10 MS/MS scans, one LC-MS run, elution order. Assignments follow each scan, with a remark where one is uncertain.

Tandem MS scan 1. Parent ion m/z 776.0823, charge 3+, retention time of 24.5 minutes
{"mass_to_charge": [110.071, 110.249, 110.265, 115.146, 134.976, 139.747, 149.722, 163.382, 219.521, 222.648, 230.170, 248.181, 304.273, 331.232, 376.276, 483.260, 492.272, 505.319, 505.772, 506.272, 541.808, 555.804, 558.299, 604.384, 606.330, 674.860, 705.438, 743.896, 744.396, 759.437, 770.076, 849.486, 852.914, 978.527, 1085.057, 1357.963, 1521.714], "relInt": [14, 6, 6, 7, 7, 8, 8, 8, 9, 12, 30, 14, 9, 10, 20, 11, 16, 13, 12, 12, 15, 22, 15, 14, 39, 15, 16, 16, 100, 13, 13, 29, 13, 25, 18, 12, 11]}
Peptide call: [+229.1629]-SRFTC[+57.0215]QVTHEGSTVEK[+229.1629] at M+2, 0.90
Annotated peaks:
imm H 110.071
tag ion 230.170
y1+ 376.276
y2+ 505.319
y8++ 558.299
y3+ 604.384
y4+ 705.438
y6+ 849.486
y13++ 852.914
y7+ 978.527

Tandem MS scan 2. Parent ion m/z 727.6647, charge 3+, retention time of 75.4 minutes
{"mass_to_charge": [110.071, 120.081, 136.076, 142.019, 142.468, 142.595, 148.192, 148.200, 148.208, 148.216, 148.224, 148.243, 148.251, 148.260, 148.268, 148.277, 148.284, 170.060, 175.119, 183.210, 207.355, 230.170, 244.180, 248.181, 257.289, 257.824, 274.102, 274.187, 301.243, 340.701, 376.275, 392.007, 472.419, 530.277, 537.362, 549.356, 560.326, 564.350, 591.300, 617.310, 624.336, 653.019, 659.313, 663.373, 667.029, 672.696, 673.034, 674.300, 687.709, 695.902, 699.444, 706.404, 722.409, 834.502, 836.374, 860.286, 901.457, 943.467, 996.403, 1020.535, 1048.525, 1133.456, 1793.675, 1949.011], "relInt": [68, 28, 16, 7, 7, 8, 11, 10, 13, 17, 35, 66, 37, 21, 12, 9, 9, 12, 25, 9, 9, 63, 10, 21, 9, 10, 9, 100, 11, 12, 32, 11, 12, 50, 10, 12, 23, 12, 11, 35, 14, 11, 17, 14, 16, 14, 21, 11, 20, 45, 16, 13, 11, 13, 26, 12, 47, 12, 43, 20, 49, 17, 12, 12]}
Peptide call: [+229.1629]-NAN[+0.9840]SLGGGFHC[+57.0215]WTC[+57.0215]DVR, 0.70; [+229.1629]-N[+0.9840]ANSLGGGFHC[+57.0215]WTC[+57.0215]DVR, 0.25
Localization is not certain.
Annotated peaks, taking the likeliest candidate:
imm H 110.071
imm F 120.081
y1+ 175.119
tag ion 230.170
int. AN[+0.9840]S 274.102
y2+ 274.187
b3+ 530.277
b4+ 617.310
y6+ 836.374
b8+ 901.457
y7+ 996.403
a9+ 1020.535
b9+ 1048.525
y8+ 1133.456

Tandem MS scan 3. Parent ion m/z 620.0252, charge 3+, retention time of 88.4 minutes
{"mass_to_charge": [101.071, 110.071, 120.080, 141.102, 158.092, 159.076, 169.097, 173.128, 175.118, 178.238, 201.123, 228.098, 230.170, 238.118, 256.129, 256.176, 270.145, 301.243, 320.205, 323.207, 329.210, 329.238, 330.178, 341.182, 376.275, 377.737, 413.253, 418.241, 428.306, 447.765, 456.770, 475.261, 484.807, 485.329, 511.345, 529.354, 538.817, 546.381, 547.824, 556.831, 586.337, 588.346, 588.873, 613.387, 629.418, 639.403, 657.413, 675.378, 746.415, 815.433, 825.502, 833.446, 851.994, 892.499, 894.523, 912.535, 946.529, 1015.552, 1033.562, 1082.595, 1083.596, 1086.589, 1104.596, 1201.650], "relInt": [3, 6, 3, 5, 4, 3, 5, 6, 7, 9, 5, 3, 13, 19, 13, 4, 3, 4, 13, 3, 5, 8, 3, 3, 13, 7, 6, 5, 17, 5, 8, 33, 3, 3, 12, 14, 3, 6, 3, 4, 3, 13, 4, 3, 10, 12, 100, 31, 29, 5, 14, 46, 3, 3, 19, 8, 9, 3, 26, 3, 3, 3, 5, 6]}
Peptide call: [+229.1629]-VVTQPASLSASLGATAR, 0.99
Error: +0.8 ppm
Specificity: one end was not made by the enzyme
Annotated peaks:
imm Q 101.071
int. PA-CO 141.102
y1-NH3+ 158.092
int. AS 159.076
int. PA 169.097
int. VT-CO 173.128
y1+ 175.118
int. VT 201.123
tag ion 230.170
int. PAS-H2O 238.118
int. PAS 256.129
a1+ 301.243
b1+ 329.238
y3-NH3+ 330.178
y4+ 418.241
b2+ 428.306
y5+ 475.261
b3-H2O+ 511.345
b3+ 529.354
y6+ 588.346
a4+ 629.418
b4-H2O+ 639.403
b4+ 657.413
y7+ 675.378
y8+ 746.415
y9-H2O+ 815.433
b6+ 825.502
y9+ 833.446
b7-H2O+ 894.523
b7+ 912.535
y10+ 946.529
y11-H2O+ 1015.552
y11+ 1033.562
y12-H2O+ 1086.589
y12+ 1104.596
y13+ 1201.650

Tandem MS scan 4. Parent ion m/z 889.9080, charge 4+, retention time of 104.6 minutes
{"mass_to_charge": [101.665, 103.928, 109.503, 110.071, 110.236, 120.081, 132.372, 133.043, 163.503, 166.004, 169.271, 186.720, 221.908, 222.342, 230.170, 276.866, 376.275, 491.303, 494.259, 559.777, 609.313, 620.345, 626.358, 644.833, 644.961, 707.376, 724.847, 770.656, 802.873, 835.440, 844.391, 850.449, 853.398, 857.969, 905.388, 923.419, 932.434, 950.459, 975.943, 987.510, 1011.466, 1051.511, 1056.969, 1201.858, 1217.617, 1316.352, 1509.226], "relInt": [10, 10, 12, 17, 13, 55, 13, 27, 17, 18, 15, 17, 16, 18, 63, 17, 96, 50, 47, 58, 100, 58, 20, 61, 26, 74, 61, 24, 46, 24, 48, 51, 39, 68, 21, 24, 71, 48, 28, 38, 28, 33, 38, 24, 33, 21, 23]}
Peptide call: [+229.1629]-LSESGFHMVAC[+57.0215]SSTGTC[+57.0215]AFASSTDQSEDK[+229.1629] at M+1, 0.99
Annotated peaks:
imm H 110.071
imm F 120.081
imm C(cam) 133.043
tag ion 230.170
y1+ 376.275
y2+ 491.303
b7++ 494.259
b8++ 559.777
b9++ 609.313
y3+ 620.345
b10++ 644.833
y4+ 707.376
b11++ 724.847
b13-H2O++ 802.873
y5+ 835.440
b6+ 850.449
b14-H2O++ 853.398
y6+ 950.459
b7+ 987.510
y7+ 1051.511
b18++ 1056.969
b9+ 1217.617

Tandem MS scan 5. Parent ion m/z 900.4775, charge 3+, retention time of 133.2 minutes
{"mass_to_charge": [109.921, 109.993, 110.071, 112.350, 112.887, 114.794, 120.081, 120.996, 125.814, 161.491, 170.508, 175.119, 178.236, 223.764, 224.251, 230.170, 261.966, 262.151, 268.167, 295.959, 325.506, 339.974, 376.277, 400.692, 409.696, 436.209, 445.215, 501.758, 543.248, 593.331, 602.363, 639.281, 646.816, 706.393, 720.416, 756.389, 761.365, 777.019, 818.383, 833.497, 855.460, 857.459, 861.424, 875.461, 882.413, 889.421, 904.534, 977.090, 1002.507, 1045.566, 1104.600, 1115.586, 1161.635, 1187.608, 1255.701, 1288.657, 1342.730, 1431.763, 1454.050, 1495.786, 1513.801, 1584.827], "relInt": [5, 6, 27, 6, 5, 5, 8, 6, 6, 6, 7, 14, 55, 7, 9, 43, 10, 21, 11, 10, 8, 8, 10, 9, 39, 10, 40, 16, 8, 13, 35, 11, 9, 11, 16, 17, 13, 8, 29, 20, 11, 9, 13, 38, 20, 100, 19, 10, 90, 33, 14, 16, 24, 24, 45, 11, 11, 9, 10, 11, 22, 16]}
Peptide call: [+229.1629]-GGSSGGEGALIAGGGSPLGLGTDIGGSIR, 0.90
Error: +0.7 ppm
Specificity: one end was not made by the enzyme
Annotated peaks:
y1+ 175.119
tag ion 230.170
int. PLG 268.167
y6+ 602.363
b7+ 761.365
b8+ 818.383
a9+ 861.424
y9+ 875.461
b9+ 889.421
b10+ 1002.507
y11+ 1045.566
b11+ 1115.586
y13+ 1255.701
y14+ 1342.730
y17-H2O+ 1495.786
y17+ 1513.801
y18+ 1584.827

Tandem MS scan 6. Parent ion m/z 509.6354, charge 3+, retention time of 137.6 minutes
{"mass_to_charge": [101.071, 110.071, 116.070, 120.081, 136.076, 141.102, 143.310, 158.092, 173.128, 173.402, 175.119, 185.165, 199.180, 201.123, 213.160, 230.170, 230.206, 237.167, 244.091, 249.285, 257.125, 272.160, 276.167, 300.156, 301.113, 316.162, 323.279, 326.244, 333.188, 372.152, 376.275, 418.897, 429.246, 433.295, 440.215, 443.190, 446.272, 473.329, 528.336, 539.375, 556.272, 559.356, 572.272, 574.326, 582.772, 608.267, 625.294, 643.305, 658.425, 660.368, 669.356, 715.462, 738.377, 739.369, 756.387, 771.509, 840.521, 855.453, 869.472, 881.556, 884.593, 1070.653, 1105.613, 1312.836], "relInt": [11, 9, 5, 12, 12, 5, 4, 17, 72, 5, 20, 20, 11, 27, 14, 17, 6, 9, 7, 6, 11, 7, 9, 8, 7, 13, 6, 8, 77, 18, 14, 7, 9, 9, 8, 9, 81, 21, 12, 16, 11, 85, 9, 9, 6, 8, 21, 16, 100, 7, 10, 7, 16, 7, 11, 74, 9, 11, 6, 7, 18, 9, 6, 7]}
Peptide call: TVAGQDAIIVLLGTR, 0.99
Error: +1.0 ppm
Annotated peaks:
imm Q 101.071
y1-NH3+ 158.092
a2+ 173.128
y1+ 175.119
int. IV-CO 185.165
b2+ 201.123
int. IV 213.160
int. QD 244.091
int. AGQ 257.125
b3+ 272.160
y2+ 276.167
int. DAI 300.156
int. GQD 301.113
y3-NH3+ 316.162
int. IIV 326.244
y3+ 333.188
int. AGQD 372.152
y4-NH3+ 429.246
b5-NH3+ 440.215
y4+ 446.272
y5+ 559.356
b6+ 572.272
b7-H2O+ 625.294
b7+ 643.305
y6+ 658.425
b8-H2O+ 738.377
b8-NH3+ 739.369
b8+ 756.387
y7+ 771.509
b9+ 869.472
y8+ 884.593
y10+ 1070.653

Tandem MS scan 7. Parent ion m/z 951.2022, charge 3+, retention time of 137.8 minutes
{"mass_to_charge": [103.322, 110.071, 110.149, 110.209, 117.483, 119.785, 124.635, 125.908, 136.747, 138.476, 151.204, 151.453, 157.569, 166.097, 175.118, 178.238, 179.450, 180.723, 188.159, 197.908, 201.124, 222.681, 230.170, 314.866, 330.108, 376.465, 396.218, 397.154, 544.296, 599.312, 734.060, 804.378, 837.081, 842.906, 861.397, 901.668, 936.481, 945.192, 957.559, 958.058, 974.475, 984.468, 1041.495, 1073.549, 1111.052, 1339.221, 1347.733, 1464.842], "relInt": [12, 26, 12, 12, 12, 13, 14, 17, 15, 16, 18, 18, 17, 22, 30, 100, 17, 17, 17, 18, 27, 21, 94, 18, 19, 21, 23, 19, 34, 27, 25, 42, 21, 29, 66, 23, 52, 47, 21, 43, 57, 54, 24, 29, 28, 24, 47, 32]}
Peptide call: [+229.1629]-EANMEGIVTIVGLK[+229.1629]PETTYAVR at M+2, 0.90
Annotated peaks:
y1+ 175.118
tag ion 230.170
b3+ 544.296
b5+ 804.378
b6+ 861.397
y8+ 936.481
b14++ 957.559
b14++ isotope 958.058
b7+ 974.475
b8+ 1073.549

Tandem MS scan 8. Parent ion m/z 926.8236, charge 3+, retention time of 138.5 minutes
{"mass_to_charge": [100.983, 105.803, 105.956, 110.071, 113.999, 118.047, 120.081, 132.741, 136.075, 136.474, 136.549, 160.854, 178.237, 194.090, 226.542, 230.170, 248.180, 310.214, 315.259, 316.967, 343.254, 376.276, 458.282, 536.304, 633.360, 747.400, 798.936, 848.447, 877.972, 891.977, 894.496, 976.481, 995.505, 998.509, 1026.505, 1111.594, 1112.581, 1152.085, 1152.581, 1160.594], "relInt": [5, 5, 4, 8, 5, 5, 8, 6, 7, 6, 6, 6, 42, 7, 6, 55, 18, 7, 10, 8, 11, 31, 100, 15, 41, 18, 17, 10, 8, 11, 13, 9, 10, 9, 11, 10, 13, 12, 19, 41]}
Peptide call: [+229.1629]-LDPPNRPETSFLWFTNPC[+57.0215]K[+229.1629] at M+1, 0.99
Annotated peaks:
imm F 120.081
tag ion 230.170
a1+ 315.259
b1+ 343.254
y1+ 376.276
b2+ 458.282
y2+ 536.304
y3+ 633.360
y4+ 747.400
b12++ 798.936
y5+ 848.447
b13++ 891.977
y6+ 995.505
b17-H2O++ 1112.581
y17-NH3++ 1152.085
y17-NH3++ isotope 1152.581
y17++ 1160.594

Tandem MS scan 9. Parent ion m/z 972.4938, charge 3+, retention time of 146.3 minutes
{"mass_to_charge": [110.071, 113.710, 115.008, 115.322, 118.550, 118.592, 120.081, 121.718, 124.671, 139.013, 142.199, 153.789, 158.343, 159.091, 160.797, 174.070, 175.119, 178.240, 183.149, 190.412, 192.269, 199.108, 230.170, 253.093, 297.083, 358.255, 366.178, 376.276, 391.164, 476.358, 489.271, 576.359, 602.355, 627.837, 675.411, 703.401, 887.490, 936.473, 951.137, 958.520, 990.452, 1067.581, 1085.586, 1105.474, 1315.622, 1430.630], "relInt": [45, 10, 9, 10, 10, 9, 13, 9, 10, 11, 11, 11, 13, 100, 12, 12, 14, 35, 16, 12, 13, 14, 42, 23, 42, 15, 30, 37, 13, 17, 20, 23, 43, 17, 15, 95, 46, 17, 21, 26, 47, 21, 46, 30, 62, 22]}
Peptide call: [+229.1629]-C[+57.0215]VLTPSPTWIVDPIDGTC[+57.0215]NFVHR at M+2, 0.90
Annotated peaks:
imm H 110.071
imm F 120.081
imm W 159.091
y1+ 175.119
int. TP 199.108
tag ion 230.170
b2+ 489.271
b3+ 602.355
a4+ 675.411
b4+ 703.401
b6+ 887.490
y8+ 990.452
b8-H2O+ 1067.581
b8+ 1085.586
y9+ 1105.474
y11+ 1315.622
y12+ 1430.630

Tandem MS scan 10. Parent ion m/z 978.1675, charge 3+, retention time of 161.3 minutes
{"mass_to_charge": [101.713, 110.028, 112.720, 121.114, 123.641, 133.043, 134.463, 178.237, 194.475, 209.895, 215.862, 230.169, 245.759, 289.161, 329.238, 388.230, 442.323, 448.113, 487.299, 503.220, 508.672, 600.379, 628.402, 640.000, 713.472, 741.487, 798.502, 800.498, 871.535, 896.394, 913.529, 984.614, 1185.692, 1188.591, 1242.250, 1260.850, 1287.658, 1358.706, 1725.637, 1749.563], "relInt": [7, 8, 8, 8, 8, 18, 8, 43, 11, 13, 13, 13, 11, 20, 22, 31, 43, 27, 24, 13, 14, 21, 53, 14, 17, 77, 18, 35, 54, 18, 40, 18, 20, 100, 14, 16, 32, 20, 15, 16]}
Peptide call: [+229.1629]-VLWLGDC[+57.0215]DVAN[+0.9840]GGC[+57.0215]NSLASLLVVNR, 0.85
Error: +0.7 ppm
Annotated peaks:
imm C(cam) 133.043
tag ion 230.169
y2+ 289.161
b1+ 329.238
y3+ 388.230
b2+ 442.323
int. GDC[+57.0215]D 448.113
y4+ 487.299
y5+ 600.379
b3+ 628.402
y6+ 713.472
b4+ 741.487
b5+ 798.502
y7+ 800.498
y8+ 871.535
b6+ 913.529
y9+ 984.614
y11+ 1185.692
b8+ 1188.591
b9+ 1287.658
b10+ 1358.706

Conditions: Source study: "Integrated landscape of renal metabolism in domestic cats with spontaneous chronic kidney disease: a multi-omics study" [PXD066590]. Sample source (organism): Felis catus. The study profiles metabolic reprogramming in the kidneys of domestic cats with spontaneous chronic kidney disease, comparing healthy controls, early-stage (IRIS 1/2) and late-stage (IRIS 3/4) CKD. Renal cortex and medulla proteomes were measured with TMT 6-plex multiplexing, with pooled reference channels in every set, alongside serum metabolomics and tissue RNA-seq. Sample details: material: kidney medulla. Protein cleavage by trypsin. Spectra from Orbitrap Fusion Lumos.